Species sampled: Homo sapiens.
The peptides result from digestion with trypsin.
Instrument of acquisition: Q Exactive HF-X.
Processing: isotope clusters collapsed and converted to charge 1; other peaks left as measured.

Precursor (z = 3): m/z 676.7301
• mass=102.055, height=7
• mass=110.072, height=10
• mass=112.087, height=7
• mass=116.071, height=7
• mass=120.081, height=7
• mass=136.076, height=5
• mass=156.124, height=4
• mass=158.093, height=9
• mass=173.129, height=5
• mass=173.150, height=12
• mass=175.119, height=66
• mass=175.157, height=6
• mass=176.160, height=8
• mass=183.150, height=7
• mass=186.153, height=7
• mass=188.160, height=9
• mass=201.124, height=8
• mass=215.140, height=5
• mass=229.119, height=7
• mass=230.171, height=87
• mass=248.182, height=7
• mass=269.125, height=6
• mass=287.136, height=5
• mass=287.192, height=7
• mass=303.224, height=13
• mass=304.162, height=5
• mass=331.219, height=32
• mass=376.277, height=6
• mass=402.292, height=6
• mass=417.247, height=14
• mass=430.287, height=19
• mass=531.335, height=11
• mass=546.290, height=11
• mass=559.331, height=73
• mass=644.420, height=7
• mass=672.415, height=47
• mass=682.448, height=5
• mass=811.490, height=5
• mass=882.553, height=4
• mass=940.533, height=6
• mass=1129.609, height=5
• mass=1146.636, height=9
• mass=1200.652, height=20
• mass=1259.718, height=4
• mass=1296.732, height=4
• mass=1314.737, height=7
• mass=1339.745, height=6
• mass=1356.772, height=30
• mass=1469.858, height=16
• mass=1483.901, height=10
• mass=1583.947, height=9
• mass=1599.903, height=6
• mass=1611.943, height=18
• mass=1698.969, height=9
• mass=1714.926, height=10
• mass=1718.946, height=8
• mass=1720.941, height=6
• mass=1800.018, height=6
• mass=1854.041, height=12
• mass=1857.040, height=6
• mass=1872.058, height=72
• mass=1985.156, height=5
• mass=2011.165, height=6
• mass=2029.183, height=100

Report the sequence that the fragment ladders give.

The 3+ precursor at m/z 676.7301 corresponds to a neutral mass of 2027.168 Da.

y ions: C-terminus first, starting mass water plus a proton (19.018):
y1 175.119: +156.101 = R
y2 304.162: +129.043 = E
y3 417.247: +113.085 = L/I
y4 546.290: +129.043 = E
y 1146.636: +600.346 = an unread stretch
y 1259.718: +113.082 = L/I
y 1356.772: +97.054 = P
y 1469.858: +113.086 = L/I
From the last y ion to the whole peptide (MH+): 558.32 = an unread stretch

b series, N-terminal end first, starting from the mass of a proton (1.007):
b1 331.219: +330.212 = T with the terminal +229.16
b2 430.287: +99.068 = V
b3 559.331: +129.044 = E
b4 672.415: +113.084 = L/I
b6 882.553: +210.138 = a gap (could be L/I + P, in either order)
b 1611.943: +729.390 = an unread stretch
Mass difference, last b ion to MH+ minus H2O: 398.22 = an unread stretch

Sequence with mass gaps: [TMT6plex]-TVELPL[gap 600.346]ELER. L = Leu or Ile.

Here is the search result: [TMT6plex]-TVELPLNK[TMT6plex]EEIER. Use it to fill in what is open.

The gap of 600.346 is NK[TMT6plex]E, calculated 600.343.
The peptide's calculated mass is 2027.167 Da.

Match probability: 0.99
Peaks accounted for: 175.119 y1, 304.162 y2, 417.247 y3, 546.290 y4, 1146.636 y7, 1259.718 y8, 1356.772 y9, 1469.858 y10, 331.219 b1, 430.287 b2, 559.331 b3, 672.415 b4, 882.553 b6, 1611.943 b10, 158.093 y1-NH3, 287.136 y2-NH3, 1129.609 y7-NH3, 1339.745 y9-NH3, 303.224 a1, 402.292 a2, 531.335 a3, 644.420 a4, 1583.947 a10, 201.124 internal VE-CO, 229.119 internal VE, 682.448 internal PLNK[TMT6plex], 811.490 internal PLNK[TMT6plex]E, 940.533 internal PLNK[TMT6plex]EE, 102.055 immonium E, 112.087 immonium R-NH3, 230.171 whole tag